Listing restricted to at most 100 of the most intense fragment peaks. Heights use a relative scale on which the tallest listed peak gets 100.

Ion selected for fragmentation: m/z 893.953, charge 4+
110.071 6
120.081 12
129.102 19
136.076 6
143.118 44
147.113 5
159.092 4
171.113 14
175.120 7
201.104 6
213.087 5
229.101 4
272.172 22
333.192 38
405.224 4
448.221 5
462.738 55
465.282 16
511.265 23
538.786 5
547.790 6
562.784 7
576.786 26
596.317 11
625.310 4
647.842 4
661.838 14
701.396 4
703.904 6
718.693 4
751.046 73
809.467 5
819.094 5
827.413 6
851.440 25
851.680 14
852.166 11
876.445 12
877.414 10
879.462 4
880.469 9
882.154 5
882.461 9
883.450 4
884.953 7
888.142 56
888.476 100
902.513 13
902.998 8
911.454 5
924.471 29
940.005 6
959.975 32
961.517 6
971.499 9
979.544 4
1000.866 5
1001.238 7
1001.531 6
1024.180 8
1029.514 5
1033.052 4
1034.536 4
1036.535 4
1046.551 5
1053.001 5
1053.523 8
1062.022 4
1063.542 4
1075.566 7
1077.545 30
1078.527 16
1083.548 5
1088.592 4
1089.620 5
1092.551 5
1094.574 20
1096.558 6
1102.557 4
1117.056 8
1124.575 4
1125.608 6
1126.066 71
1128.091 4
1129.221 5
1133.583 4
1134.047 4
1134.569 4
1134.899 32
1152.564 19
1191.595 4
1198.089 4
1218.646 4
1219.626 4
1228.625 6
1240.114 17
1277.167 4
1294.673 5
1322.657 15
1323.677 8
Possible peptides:
* AVPGFRLTHDPMPPDFSGEDYLKRLWVDWK (good, 90%)
Explained intensity: 39% | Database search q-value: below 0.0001 | Species: Akkermansia muciniphila | Observed mass: 3571.783 Da
Ion assignments:
110.071	Imm-H
120.081	Imm-F
129.102	y1-H2O
136.076	Imm-Y
143.118	a2
147.113	y1
159.092	Imm-W
171.113	b2
333.192	y2
448.221	y3
538.786	b10-H2O 2+
547.790	b10 2+
596.317	b11 2+
661.838	b12 2+
703.904	y10 2+
718.693	y17 3+
751.046	y18 3+
971.499	y15 2+
979.544	b9
1077.545	y17 2+
1083.548	y26 3+
1094.574	b10
1102.557	y27 3+
1117.056	y18-H2O 2+
1126.066	y18 2+
1134.899	y28 3+
1191.595	y19 2+
1240.114	y20 2+
1294.673	a12
1322.657	b12

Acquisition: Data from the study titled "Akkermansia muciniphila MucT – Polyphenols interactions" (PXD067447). Biological source: Akkermansia muciniphila ATCC BAA-835. Experimental condition: strain: MucT (ATCC BAA-835); material: cells; medium: basal medium; treatment: vehicle control; time: 21 h. The enzyme used for digestion was trypsin. Recorded with HCD fragmentation (instrument: Orbitrap Exploris 480).